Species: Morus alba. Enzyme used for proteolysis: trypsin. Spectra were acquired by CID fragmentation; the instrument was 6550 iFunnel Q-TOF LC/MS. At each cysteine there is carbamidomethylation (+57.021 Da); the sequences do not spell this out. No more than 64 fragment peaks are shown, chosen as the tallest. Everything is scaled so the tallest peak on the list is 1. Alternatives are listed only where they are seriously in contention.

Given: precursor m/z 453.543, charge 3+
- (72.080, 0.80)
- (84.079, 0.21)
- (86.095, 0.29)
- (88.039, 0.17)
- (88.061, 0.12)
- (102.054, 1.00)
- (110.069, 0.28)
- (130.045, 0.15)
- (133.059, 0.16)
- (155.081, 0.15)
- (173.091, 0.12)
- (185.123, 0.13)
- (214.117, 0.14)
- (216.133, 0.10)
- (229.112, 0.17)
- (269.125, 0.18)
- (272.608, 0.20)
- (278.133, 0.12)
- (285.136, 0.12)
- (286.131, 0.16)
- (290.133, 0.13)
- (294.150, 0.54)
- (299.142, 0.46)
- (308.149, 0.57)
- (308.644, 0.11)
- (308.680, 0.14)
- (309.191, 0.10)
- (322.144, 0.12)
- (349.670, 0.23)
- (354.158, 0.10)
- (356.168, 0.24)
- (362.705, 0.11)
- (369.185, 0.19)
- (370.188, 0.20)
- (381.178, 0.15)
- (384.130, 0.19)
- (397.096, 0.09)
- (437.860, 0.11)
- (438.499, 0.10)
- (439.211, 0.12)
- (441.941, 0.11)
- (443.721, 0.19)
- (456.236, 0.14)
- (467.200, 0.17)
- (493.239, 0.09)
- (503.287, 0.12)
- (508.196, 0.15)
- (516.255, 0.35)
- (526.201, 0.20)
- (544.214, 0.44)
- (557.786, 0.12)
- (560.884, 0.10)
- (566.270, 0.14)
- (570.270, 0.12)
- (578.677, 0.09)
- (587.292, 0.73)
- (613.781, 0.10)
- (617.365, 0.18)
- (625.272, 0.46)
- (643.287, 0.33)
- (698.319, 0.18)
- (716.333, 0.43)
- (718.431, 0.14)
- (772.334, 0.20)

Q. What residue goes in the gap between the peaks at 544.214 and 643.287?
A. Measured gap 99.073 versus residue mass 99.068: a match to valine (V).

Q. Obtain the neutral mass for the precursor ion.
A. 1357.607 Da, where the mass equals 3 times (m/z − 1.00728).

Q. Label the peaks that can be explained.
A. y1 at 133.059; y3 at 369.185; y4 at 516.255; y5 at 587.292; y5^2 at 294.150; y6 at 716.333; b5 at 544.214; b5^2 at 272.608; b6 at 643.287; b6^2 at 322.144; b11^2 at 613.781; y2-H2O at 214.117; y5-NH3 at 570.270; y6-H2O at 698.319; y6-H2O^2 at 349.670; b5-H2O at 526.201; b6-H2O at 625.272; a1 at 88.039; int(FH) at 285.136; int(AFH) at 356.168; imm. V at 72.080; imm. E at 102.054; imm. H at 110.069

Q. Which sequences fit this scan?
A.
* DFHGSVEAFHVN	firm